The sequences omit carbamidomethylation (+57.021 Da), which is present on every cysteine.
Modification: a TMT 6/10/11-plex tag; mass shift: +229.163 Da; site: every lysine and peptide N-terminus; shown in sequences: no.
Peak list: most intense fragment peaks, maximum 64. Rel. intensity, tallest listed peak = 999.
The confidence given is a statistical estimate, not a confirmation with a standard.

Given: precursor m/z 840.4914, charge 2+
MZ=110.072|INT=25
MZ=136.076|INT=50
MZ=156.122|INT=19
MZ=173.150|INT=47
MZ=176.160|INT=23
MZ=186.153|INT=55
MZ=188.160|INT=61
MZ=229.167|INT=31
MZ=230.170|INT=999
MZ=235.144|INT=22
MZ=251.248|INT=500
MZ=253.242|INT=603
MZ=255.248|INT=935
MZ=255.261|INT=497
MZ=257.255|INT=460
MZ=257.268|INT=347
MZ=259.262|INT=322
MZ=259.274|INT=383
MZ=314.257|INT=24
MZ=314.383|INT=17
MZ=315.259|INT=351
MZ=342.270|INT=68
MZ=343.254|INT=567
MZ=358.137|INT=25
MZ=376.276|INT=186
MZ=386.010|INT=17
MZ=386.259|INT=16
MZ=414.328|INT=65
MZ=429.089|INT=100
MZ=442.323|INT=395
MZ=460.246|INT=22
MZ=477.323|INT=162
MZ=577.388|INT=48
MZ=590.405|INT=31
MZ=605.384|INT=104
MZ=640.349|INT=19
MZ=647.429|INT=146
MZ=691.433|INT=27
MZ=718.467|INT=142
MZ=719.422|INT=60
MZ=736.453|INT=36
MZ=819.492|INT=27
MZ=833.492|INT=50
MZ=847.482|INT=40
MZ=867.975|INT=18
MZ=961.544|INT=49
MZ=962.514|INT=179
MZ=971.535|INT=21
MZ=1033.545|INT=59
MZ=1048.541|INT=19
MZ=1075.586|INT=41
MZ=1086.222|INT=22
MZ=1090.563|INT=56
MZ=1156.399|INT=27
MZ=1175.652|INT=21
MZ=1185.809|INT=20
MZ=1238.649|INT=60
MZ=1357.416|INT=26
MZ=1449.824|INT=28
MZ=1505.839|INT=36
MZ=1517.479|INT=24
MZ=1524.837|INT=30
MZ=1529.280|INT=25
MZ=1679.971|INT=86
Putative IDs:
1. IVYNQDAGLTK | confident
Molecular formula: C70[13C]8H128N16[15N]2O22; Calculated monoisotopic mass: 1678.9660 Da; Precursor error: +1.4 ppm; Bond coverage: 10 of 10; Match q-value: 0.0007; Neutral mass: 1678.968 Da
Peak identities: tag ion (230.170), b1 (343.254), b2 (442.323), a1 (315.259), y1 (376.276), b6 (962.514), y2 (477.323), y4 (647.429), y5 (718.467), b3 (605.384), prec (1679.971), a2 (414.328), y9 (1238.649), b4 (719.422), b7 (1033.545), b8 (1090.563), y6 (833.492), Imm-Y (136.076), y7 (961.544), a3 (577.388), y8 (1075.586), b5 (847.482), y3 (590.405), a4 (691.433), a5 (819.492), int. NQD (358.137)

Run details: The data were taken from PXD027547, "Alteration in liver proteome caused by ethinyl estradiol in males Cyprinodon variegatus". The sample was taken from Cyprinodon variegatus. Sample details: run type: fraction series; material: liver; sex: male; TMT mix: 5 ethinyl estradiol 100 ng/L pools and 5 solvent control (DMSO) pools; time: 7 days exposure. Proteolytic enzyme: trypsin. Measured on LTQ Orbitrap Elite.